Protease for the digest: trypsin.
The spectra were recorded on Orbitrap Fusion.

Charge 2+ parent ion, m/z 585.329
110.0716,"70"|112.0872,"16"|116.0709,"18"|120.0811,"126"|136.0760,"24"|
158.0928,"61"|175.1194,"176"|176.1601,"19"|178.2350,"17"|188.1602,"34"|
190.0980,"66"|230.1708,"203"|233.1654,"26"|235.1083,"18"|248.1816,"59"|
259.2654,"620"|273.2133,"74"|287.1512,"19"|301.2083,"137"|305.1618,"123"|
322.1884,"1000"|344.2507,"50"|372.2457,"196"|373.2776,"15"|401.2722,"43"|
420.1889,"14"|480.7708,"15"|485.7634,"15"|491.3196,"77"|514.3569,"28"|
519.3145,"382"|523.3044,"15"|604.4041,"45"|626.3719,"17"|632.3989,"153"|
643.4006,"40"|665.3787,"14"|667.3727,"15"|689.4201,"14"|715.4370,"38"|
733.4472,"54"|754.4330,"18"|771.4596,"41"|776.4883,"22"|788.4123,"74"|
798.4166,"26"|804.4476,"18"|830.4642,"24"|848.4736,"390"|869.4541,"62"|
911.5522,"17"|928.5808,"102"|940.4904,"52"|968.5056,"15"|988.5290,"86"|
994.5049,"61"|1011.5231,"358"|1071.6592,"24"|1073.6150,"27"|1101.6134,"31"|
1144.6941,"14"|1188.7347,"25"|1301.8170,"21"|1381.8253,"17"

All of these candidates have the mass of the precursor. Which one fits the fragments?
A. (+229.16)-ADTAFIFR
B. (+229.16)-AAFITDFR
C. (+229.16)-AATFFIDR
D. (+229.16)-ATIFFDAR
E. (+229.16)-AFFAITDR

Candidate B: (+229.16)-AAFITDFR.

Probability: 99%
Matched peaks:
112.0872	immonium R-NH3
120.0811	immonium F
158.0928	y1-NH3
175.1194	y1
230.1708	tag ion
273.2133	a1
301.2083	b1
305.1618	y2-NH3
322.1884	y2
344.2507	a2
372.2457	b2
420.1889	y3-NH3
491.3196	a3
519.3145	b3
604.4041	a4
632.3989	b4
715.4370	b5-H2O
733.4472	b5
798.4166	y6
830.4642	b6-H2O
848.4736	b6
869.4541	y7